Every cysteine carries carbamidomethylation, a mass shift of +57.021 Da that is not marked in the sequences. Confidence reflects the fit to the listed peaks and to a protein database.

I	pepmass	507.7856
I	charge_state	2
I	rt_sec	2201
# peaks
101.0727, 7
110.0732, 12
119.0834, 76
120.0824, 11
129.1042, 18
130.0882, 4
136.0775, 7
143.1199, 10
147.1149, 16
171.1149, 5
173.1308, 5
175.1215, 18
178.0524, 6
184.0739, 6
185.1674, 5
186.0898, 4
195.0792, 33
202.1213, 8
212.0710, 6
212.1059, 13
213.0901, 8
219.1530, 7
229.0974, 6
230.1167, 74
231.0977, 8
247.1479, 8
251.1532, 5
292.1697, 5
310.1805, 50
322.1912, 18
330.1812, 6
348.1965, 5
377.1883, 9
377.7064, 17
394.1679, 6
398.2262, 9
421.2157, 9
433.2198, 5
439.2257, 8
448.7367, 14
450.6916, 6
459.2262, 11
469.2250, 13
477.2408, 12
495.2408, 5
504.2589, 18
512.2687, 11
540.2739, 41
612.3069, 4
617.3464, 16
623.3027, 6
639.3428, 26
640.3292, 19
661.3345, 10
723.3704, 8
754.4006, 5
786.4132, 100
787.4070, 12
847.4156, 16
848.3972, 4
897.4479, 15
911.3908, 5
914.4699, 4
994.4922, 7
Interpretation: LFHLAGSNR
Assignment confidence: highly likely, 90%
Modifications: none
Chemical formula: C45H71N15O12
Error: +15.7 ppm
Intensity explained: 13%
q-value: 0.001
Protein match: Class I SAM-dependent rRNA methyltransferase (RAK27_01130, A0AAW9JY28)
Protein positions: 80-88
Protein's organism: Carnobacterium maltaromaticum
Fragment annotation: y1 (175.1215); y4 (433.2198); y5 (504.2589); y6 (617.3464); y7 (754.4006); y7 2+ (377.7064); b3 (398.2262); b4-H2O 2+ (247.1479); imm(H) (110.0732); imm(F) (120.0824)
Probably mixed in: TQFVTEYK, 2+, precursor 508.27. Ions: y1 (147.1149); b2 (230.1167); y2 (310.1805); b3 (377.1883); y3 (439.2257); y4 (540.2739); y5 (639.3428); y6 (786.4132); y7 (914.4699)

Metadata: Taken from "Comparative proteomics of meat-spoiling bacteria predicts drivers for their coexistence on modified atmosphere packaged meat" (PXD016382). Sample conditions: material: bacterial cells; medium: meat simulation medium; time: exponential growth phase. The digest was prepared with trypsin. Precursors were fragmented using HCD; instrument: Q Exactive HF-X.